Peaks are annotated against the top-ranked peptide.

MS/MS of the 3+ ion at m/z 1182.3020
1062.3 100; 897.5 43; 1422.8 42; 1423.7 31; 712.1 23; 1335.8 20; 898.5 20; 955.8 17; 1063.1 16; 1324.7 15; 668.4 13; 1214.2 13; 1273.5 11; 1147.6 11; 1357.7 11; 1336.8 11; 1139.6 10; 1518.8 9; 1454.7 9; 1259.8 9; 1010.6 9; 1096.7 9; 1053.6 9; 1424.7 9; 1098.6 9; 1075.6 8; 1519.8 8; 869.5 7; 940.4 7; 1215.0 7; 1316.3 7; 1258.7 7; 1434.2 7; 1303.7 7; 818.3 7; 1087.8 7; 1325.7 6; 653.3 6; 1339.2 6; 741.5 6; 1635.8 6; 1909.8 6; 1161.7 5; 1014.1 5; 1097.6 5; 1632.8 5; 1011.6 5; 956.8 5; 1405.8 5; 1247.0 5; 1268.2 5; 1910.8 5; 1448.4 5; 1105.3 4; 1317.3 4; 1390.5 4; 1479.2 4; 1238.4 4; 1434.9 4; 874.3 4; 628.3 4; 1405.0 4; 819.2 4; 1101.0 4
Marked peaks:
- 1062.3: b17++
- 897.5: y6+
- 1422.8: y11+
- 1423.7: y11+ iso1
- 712.1: y11++
- 1335.8: y10+
- 898.5: y6+ iso1
- 955.8: b15++
- 1324.7: b22++
- 668.4: y10++
- 1336.8: y10+ iso1
- 1139.6: y8+
- 1518.8: b12+
- 1010.6: y7+
- 1096.7: b18-H2O++
- 1098.6: b9+
- 1519.8: b12+ iso1
- 869.5: b6+
- 940.4: b7+
- 1258.7: b10+
- 818.3: y13++
- 653.3: y4+
- 741.5: b5+
- 1635.8: y13+
- 1909.8: b15+
- 1014.1: y16++
- 1632.8: b13+
- 1011.6: y7+ iso1
- 1268.2: b21++
- 1910.8: b15+ iso1
- 628.3: b4+
Best candidate: [TMT6plex]-VVAELQAGTC[Carbamidomethyl]FINNYNVSPVELPFGGYK[TMT6plex] (confidence 99%)
Calculated mass: 3543.8478 Da
Mass error: +10.3 ppm
Explained intensity: 68%
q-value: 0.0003
Source protein: 4-trimethylaminobutyraldehyde dehydrogenase (ALDH9A1, P49189)
Protein positions: 434-461
Protein's organism: Homo sapiens
Order not fixed by the main ion series: V1-E4, G8-T9, F11-I12, N14-Y15, N16-V17, P19-V20, P23-F24, G25-K28

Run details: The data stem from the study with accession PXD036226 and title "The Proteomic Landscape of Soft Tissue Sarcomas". Sample species: Homo sapiens. Recorded for this sample: material: formalin-fixed paraffin-embedded tumour tissue; clinical group: soft tissue sarcoma; mixed: 10 sarcoma patient samples plus pooled reference; fraction: high-pH fraction 04. The digest was prepared with trypsin. Note that the data were acquired on Orbitrap Fusion Lumos with CID fragmentation. MS2 resolution: low (0.5 m/z tolerance).